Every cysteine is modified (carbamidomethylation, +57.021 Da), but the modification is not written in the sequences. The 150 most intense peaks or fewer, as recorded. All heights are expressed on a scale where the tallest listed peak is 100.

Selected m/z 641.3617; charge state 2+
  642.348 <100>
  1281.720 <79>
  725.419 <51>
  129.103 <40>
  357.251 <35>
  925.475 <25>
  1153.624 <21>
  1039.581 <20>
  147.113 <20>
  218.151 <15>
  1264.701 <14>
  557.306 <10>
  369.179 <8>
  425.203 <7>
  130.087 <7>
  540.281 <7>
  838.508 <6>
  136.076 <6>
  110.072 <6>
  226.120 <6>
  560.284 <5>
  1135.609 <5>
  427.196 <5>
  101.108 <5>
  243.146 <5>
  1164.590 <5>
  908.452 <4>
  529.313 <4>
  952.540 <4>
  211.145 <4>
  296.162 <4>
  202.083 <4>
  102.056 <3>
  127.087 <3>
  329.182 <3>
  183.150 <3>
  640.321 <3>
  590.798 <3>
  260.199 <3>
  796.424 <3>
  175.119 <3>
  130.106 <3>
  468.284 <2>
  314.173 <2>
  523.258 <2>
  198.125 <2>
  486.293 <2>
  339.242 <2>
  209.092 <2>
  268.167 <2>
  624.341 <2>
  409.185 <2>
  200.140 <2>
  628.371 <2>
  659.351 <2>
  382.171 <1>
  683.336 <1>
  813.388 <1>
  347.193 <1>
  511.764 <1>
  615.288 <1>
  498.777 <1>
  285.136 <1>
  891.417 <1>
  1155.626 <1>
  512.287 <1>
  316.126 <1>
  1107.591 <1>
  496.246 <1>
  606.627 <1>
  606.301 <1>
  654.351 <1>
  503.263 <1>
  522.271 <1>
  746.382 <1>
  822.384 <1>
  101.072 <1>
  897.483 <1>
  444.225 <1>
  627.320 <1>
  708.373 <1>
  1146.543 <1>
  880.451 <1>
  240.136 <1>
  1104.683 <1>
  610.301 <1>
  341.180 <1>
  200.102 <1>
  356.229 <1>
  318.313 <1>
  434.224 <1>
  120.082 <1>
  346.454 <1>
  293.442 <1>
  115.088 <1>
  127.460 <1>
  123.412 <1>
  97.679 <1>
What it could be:
- KNSNLPAAEPLK (99%)
Theoretical neutral mass: 1280.7089 Da
Cleavages seen: 10 of 11
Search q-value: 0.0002
Precursor neutral mass: 1280.709 Da
Marked peaks: a1 (101.11) | Imm-E (102.06) | y1-H2O (129.10) | y1-NH3 (130.09) | y1-H2O 13C (130.11) | y1 (147.11) | internal-LP-CO (183.15) | internal-NS (202.08) | internal-LP (211.15) | b2-NH3 (226.12) | internal-PAA (240.14) | b2 (243.15) | y2 (260.20) | internal-NSN (316.13) | y3-H2O (339.24) | y3 (357.25) | internal-PAAE (369.18) | b4-NH3 (427.20) | b4 (444.23) | y4-H2O (468.28) | y4 (486.29) | b10-NH3++ (503.26) | b10++ (511.76) | a5 (529.31) | b5-NH3 (540.28) | b5 (557.31) | y6 (628.37) | b6 (654.35) | b7-NH3 (708.37) | y7 (725.42) | b8 (796.42) | y8 (838.51) | a9 (897.48) | b9-NH3 (908.45) | b9 (925.48) | y9 (952.54) | y10 (1039.58) | b11 (1135.61) | y11 (1153.62) | precursor (1281.72)

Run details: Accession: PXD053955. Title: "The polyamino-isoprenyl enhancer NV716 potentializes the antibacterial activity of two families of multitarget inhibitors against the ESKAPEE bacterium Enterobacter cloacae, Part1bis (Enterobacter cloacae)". Sample source (organism): Enterobacter cloacae. Experimental condition: strain: ATCC 23355; material: cell lysate; extract: streptavidin enrichment of click-labelled proteins. Proteins were digested with trypsin. Spectra were acquired on Q Exactive Plus. Fragments with a clear isotope pattern were recalculated as singly charged ions.